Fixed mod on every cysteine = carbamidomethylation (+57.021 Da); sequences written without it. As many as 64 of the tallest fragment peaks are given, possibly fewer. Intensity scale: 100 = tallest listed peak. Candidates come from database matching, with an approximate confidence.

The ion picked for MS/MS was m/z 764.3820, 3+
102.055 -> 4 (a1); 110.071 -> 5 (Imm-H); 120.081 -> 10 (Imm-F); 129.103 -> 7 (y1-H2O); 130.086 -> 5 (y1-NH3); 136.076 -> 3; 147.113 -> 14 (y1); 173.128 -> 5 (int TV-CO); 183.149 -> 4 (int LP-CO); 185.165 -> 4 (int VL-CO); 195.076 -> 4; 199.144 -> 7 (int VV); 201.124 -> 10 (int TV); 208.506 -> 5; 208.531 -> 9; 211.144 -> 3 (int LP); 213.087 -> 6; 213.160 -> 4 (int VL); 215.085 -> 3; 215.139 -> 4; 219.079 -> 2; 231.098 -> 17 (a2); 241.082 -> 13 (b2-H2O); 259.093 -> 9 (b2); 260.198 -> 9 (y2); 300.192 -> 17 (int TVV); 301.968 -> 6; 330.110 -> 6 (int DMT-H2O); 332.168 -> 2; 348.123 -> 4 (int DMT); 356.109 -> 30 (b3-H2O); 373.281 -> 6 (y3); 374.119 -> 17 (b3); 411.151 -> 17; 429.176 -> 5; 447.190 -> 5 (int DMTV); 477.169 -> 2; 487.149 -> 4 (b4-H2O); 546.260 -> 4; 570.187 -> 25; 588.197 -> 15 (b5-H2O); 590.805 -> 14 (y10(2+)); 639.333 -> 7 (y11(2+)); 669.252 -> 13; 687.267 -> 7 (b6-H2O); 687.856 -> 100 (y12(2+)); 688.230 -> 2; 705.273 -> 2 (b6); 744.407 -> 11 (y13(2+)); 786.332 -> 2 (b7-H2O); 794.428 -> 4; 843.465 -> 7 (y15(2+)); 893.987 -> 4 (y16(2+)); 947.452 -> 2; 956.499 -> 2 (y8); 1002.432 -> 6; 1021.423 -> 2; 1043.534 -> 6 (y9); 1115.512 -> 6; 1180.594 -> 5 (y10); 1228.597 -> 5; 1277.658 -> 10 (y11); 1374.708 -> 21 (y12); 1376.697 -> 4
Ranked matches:
1. EEDMTVVLPPHSFSSFDLLK | 0.99
Elemental formula: C104H159N23O33S
Calculated monoisotopic mass: 2290.1191 Da
Explained intensity: 75%
Cleavages seen: 14 of 19
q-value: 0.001
Precursor neutral mass: 2290.124 Da

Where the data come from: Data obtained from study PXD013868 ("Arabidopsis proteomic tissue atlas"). The specimen is from Arabidopsis thaliana. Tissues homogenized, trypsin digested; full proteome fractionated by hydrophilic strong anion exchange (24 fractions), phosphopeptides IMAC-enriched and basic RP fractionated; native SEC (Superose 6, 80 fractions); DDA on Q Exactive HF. Digestion protease: trypsin. Acquired on Q Exactive HF with HCD.